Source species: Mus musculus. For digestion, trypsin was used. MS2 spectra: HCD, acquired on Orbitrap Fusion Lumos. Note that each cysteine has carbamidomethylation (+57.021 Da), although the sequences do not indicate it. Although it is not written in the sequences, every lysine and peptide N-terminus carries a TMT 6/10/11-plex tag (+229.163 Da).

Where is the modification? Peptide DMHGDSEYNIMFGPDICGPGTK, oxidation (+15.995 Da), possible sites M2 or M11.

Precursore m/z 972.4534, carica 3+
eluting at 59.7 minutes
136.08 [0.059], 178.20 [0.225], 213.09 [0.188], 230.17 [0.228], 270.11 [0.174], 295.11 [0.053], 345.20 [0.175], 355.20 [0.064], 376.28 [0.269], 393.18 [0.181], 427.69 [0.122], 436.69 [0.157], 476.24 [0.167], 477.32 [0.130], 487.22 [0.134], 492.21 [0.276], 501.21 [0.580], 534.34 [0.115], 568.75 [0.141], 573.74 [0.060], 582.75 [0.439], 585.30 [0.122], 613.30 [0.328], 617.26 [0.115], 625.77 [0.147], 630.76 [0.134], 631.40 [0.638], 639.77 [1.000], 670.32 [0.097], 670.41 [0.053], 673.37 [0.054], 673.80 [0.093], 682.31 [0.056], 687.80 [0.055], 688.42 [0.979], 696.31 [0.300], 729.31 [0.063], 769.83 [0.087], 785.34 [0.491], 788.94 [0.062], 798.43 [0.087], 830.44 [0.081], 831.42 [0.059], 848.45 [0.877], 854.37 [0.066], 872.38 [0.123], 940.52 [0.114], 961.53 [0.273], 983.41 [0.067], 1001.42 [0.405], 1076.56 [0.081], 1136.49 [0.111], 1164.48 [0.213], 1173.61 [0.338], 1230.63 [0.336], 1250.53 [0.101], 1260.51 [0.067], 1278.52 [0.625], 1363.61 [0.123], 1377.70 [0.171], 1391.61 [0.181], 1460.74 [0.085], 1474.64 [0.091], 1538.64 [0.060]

The assignment to M11 agrees with b7++ at 501.21, b9++ at 639.77 and b9+ at 1278.52, while the assignment to M2 does not. The site is M11, and the peptide is written DMHGDSEYNIM(+15.99)FGPDICGPGTK.

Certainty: confident
Annotation: Y immonium = 136.08, internal-PD = 213.09, intact tag = 230.17, internal-GPD = 270.11, internal-M(+15.99)F = 295.11, b1+ = 345.20, y1+ = 376.28, b5++ = 393.18, b6-H2O++ = 427.69, b6++ = 436.69, b2+ = 476.24, y2+ = 477.32, b7-H2O++ = 492.21, b7++ = 501.21, y3+ = 534.34, b8-H2O++ = 573.74, b8++ = 582.75, a3+ = 585.30, b3+ = 613.30, b9-H2O++ = 630.76, y4+ = 631.40, b9++ = 639.77, b4+ = 670.32, y5-H2O+ = 670.41, b10-NH3++ = 687.80, y5+ = 688.42, b10++ = 696.31, b11++ = 769.83, b5+ = 785.34, y6-H2O+ = 830.44, y6-NH3+ = 831.42, y6+ = 848.45, b6-H2O+ = 854.37, b6+ = 872.38, y7+ = 961.53, b7-H2O+ = 983.41, b7+ = 1001.42, y8+ = 1076.56, a8+ = 1136.49, b8+ = 1164.48, y9+ = 1173.61, y10+ = 1230.63, a9+ = 1250.53, b9-H2O+ = 1260.51, b9+ = 1278.52, a10+ = 1363.61, y11+ = 1377.70, b10+ = 1391.61, y12-CH4SO+ = 1460.74, b11-CH4SO+ = 1474.64, b11+ = 1538.64